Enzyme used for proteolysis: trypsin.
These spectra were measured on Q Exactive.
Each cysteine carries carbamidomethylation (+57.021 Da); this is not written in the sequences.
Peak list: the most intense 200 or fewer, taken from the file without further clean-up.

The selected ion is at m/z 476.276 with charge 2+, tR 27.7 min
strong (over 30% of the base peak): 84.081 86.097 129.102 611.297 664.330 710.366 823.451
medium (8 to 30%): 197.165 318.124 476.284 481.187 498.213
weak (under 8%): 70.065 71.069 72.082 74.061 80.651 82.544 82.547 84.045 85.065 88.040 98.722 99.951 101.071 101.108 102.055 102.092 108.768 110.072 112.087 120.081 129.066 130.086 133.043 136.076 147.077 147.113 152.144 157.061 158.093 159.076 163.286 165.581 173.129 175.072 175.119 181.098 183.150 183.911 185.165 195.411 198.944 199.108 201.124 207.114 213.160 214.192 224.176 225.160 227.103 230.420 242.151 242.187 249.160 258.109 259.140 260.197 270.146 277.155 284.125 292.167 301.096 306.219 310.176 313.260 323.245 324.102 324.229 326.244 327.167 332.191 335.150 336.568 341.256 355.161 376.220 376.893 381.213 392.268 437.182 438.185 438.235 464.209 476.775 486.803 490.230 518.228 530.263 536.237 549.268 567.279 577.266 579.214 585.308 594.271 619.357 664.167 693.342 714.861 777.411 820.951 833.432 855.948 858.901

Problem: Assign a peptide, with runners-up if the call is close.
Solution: KIVLYCR (prob. 0.99)

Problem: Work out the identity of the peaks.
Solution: V immonium at 72.082, K-NH3 immonium at 84.081, L/I immonium at 86.097, a1 at 101.108, R-NH3 immonium at 112.087, C(cam) immonium at 133.043, Y immonium at 136.076, y1-NH3 at 158.093, y1 at 175.119, int(IV-CO) at 185.165, int(IV) at 213.160, a2 at 214.192, b2-H2O at 224.176, b2-NH3 at 225.160, b2 at 242.187, int(LY-CO) at 249.160, int(LY) at 277.155, a3 at 313.260, y2-NH3 at 318.124, b3-H2O at 323.245, int(YC) at 324.102, b3-NH3 at 324.229, int(IVL) at 326.244, y2 at 335.150, b3 at 341.256, int(VLY) at 376.220, int(LYC) at 437.182, int(LYC) iso1 at 438.185, y3-NH3 at 481.187, y3 at 498.213, y4-NH3 at 594.271, y4 at 611.297, y5-NH3 at 693.342, y5 at 710.366, y6 at 823.451
Likely interfering peptide: SSLPEGAYK, 2+, precursor 476.24. Ions: y1 at 147.113, b2 at 175.072, y2 at 310.176, y3 at 381.213, y4 at 438.235, y5 at 567.279, y6 at 664.330, y7 at 777.411